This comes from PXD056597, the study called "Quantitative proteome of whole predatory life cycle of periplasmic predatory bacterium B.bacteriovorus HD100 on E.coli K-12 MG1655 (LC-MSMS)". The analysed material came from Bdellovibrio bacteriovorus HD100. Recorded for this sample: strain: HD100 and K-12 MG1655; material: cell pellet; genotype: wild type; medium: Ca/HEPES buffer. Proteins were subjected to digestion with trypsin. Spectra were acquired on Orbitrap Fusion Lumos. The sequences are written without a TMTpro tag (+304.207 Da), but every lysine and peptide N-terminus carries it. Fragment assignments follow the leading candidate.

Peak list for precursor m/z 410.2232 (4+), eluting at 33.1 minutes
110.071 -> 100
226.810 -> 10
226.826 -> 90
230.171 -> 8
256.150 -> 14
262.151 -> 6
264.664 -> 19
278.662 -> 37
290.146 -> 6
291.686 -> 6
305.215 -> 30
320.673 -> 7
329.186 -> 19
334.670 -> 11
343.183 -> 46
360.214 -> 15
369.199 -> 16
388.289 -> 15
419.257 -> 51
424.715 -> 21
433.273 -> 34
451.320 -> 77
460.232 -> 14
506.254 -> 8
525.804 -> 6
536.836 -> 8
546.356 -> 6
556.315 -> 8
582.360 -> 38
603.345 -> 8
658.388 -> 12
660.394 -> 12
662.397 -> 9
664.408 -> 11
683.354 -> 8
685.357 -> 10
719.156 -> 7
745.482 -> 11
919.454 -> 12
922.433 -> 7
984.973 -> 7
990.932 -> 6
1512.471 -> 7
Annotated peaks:
| m/z | ion |
|---|---|
| 110.071 | immonium H |
| 451.320 | y1+ |
| 419.257 | b1+ |
| 343.183 | b3++ |
| 582.360 | y2+ |
| 278.662 | b2++ |
| 305.215 | intact tag |
| 424.715 | b4++ |
| 360.214 | y3++ |
| 460.232 | b5++ |
| 919.454 | b5+ |
| 334.670 | b3-NH3++ |
| 685.357 | b3+ |
| 556.315 | b2+ |
| 291.686 | y2++ |
Peptide call: NHEYAHMK
Conf.: 99%
Mods: only the fixed ones | Elemental formula: C60[13C]14H114N16[15N]4O19S | Precursor mass error: -0.2 ppm | Explained intensity: 56% | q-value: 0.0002 | Protein match: Redox-sensitive transcriptional activator (oxyR, Q6MK93) | Protein positions: 179-186 | Taxon: Bdellovibrio bacteriovorus